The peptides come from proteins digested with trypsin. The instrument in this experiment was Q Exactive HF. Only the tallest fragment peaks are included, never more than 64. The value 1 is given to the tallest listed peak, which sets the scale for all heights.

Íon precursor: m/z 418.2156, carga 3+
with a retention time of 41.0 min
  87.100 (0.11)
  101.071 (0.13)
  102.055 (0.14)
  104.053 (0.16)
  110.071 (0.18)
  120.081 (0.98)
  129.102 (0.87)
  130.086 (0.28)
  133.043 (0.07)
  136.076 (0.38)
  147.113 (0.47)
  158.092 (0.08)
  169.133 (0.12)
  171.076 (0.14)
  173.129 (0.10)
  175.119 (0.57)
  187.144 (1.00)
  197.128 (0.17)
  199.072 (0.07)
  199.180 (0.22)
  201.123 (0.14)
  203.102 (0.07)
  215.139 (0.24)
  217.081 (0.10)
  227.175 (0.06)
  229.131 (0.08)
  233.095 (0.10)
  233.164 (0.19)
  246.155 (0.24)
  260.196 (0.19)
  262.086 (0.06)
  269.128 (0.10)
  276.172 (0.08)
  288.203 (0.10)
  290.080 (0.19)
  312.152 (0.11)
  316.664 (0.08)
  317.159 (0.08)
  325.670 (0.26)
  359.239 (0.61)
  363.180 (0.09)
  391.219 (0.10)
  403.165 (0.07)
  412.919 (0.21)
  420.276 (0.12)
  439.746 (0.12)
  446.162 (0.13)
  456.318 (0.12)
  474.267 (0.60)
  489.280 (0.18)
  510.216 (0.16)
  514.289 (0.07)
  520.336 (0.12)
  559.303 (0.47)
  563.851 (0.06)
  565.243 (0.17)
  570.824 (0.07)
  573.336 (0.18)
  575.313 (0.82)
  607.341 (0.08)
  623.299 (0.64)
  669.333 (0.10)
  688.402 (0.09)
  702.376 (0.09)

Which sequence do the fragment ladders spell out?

The precursor appears at m/z 418.2156 with charge 3+; its neutral mass is 1251.625 Da.

The y ions, taken from the C-terminus, build up from water plus a proton (19.018):
y1 175.119: +156.101 = R
y2 246.155: +71.036 = A
y3 359.239: +113.084 = L/I
y4 474.267: +115.028 = D
y5 575.313: +101.046 = T
y6 688.402: +113.089 = L/I
What is left from the last y ion to MH+: 564.23 = a gap, left open

b series from the N-terminal end, starting value H+ (1.007):
b2 276.172: +275.165 = possibly F + K
b4 565.243: +289.071 = possibly C(+57.02) + E

Combined: {275.165}{289.071}LTDLAR. These steps give only the mass of each gap. Each L may be isoleucine.

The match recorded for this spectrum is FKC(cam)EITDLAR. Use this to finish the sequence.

FK weighs 275.163, for the gap of 275.165.
C(cam)E weighs 289.073, for the gap of 289.071.
Whole peptide: calculated 1251.628 Da, measured 1251.625.

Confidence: 0.99
Annotation:
| m/z | ion |
|---|---|
| 175.12 | y1 |
| 246.16 | y2 |
| 359.24 | y3 |
| 474.27 | y4 |
| 575.31 | y5 |
| 688.40 | y6 |
| 276.17 | b2 |
| 565.24 | b4 |
| 158.09 | y1-NH3 |
| 229.13 | y2-NH3 |
| 403.17 | int. C(cam)EI |
| 102.06 | imm E |
| 120.08 | imm F |
| 133.04 | imm C(cam) |